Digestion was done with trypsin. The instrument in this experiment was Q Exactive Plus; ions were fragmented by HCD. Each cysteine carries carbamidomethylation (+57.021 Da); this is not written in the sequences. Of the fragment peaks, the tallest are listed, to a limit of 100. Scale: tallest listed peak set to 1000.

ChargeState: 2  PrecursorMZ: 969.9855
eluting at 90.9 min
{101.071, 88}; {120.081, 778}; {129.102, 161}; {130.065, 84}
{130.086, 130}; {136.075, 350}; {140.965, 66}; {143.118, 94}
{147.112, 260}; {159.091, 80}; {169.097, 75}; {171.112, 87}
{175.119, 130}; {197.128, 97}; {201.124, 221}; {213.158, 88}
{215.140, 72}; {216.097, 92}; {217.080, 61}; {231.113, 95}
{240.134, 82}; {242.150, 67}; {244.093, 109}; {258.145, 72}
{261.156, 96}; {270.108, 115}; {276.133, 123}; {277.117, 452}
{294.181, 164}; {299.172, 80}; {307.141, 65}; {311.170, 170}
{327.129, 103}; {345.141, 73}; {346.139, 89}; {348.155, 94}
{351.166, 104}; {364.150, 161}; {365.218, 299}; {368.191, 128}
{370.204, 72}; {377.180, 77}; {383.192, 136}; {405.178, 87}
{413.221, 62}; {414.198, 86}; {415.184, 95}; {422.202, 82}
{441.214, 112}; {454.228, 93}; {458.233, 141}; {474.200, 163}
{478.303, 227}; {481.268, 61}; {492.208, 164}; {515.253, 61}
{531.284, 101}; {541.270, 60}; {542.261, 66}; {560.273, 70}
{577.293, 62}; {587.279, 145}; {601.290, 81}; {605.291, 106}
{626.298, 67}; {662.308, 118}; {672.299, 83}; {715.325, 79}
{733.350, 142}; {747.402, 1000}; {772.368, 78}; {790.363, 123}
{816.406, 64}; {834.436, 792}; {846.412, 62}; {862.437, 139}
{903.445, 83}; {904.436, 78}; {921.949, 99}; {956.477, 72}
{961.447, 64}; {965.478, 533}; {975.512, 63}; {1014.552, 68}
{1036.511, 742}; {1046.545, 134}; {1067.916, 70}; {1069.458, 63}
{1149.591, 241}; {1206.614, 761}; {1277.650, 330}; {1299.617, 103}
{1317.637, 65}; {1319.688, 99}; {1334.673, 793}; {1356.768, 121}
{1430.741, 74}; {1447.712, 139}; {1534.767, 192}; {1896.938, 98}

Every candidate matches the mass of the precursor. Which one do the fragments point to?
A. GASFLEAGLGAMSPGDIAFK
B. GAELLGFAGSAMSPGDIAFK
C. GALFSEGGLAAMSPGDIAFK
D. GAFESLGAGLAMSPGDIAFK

D: GAFESLGAGLAMSPGDIAFK. Matching b and y ions: 15 for A, 10 for B, 14 for C and 21 for D.

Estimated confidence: 99%
Assigned peaks:
| m/z | ion |
|---|---|
| 747.402 | y7 |
| 1334.673 | y14 |
| 834.436 | y8 |
| 120.081 | immonium F |
| 1206.614 | y12 |
| 1036.511 | y10 |
| 965.478 | y9 |
| 277.117 | int. FE |
| 1277.650 | y13 |
| 365.218 | y3 |
| 147.112 | y1 |
| 1149.591 | y11 |
| 478.303 | y4 |
| 201.124 | int. SL |
| 1534.767 | y16 |
| 294.181 | y2 |
| 492.208 | b5 |
| 474.200 | b5-18 |
| 364.150 | int. FES |
| 129.102 | y1-18 |
| 587.279 | b6-18 |
| 733.350 | b8 |
| 383.192 | int. PGDI |
| 130.086 | y1-17 |
| 276.133 | b3 |
| 790.363 | b9 |
| 662.308 | b7 |
| 270.108 | int. PGD |
| 605.291 | b6 |
| 143.118 | int. LG-28 |
| 348.155 | int. AFE |
| 454.228 | int. PGDIA |
| 346.139 | int. FES-18 |
| 101.071 | a2 |
| 171.112 | int. LG |
| 405.178 | b4 |
| 903.445 | b10 |
| 240.134 | int. SLG-18 |
| 299.172 | int. LGAG |
| 772.368 | b9-18 |
| 377.180 | a4 |
| 1430.741 | y15-17 |
| 258.145 | int. SLG |
| 956.477 | b11-18 |
| 242.150 | int. LGA |
| 1317.637 | y14-17 |
| 577.293 | a6 |
| 217.080 | int. ES |